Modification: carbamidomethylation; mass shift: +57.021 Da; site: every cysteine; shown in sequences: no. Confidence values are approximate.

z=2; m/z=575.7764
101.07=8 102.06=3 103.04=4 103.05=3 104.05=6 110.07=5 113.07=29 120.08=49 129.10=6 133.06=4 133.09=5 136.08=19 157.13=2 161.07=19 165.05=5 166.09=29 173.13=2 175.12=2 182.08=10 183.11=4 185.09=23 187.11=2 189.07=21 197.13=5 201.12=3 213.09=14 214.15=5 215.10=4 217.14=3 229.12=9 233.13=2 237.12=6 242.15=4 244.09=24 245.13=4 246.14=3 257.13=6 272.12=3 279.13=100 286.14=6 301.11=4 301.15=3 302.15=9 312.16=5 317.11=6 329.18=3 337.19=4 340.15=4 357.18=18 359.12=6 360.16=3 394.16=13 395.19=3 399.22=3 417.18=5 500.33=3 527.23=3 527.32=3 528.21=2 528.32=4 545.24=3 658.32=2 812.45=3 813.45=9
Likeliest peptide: GMLDQIVDPY
Match confidence: 99%
Lower-ranked matches: none close
Mods: none; Formula: C51H79N11O17S; Intensity explained: 42%; Bond coverage: 8 of 9; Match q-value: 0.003; Peptide ends: one end was not made by the enzyme; Order not fixed by the main ion series: G1-M2
Ion assignments: 279.13 is y(2) | 189.07 is b(2) | 161.07 is a(2) | 136.08 is imm(Y) | 357.18 is int LDQ | 394.16 is y(3) | 182.08 is y(1) | 302.15 is b(3) | 101.07 is imm(Q) | 104.05 is imm(M) | 417.18 is b(4) | 312.16 is int VDP | 360.16 is int MLD | 527.23 is b(5)-H2O | 545.24 is b(5) | 528.21 is b(5)-NH3 | 658.32 is b(6)

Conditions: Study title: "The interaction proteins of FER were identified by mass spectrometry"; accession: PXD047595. Organism of origin: Arabidopsis thaliana. Recorded for this sample: genotype: FER-GFP transgenic; treatment: FER-GFP pull-down. Protease: trypsin. Spectra were recorded on Q Exactive Plus using HCD fragmentation.